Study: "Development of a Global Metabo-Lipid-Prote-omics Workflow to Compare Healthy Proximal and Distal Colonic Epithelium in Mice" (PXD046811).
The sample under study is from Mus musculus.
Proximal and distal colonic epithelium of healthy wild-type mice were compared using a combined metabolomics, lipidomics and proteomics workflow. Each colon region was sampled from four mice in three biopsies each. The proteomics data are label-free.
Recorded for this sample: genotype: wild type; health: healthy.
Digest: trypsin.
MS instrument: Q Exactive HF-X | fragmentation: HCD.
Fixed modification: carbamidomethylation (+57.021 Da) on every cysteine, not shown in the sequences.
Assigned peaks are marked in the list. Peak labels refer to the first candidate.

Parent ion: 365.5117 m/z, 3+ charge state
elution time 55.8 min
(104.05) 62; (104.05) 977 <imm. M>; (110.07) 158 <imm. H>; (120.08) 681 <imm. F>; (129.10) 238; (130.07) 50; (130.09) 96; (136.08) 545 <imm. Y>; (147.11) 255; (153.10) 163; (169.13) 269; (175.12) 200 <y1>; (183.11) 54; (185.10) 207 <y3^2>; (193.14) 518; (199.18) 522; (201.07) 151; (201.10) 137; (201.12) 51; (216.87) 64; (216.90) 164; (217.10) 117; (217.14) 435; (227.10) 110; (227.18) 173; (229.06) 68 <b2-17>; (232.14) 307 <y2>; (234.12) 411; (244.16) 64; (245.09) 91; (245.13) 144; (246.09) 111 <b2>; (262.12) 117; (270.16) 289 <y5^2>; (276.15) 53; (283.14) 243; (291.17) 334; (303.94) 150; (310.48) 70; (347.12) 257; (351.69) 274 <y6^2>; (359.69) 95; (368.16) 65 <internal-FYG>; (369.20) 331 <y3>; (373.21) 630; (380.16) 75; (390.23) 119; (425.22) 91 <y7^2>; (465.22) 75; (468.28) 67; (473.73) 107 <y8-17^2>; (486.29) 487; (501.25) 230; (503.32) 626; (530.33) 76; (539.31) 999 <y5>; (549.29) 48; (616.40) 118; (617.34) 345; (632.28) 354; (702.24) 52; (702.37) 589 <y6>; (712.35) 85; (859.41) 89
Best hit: MNFYGLHGR
Chance of being right: 99%
PTMs: none; Precursor error: +0.5 ppm; Intensity explained: 40%; Bond coverage: 6 of 8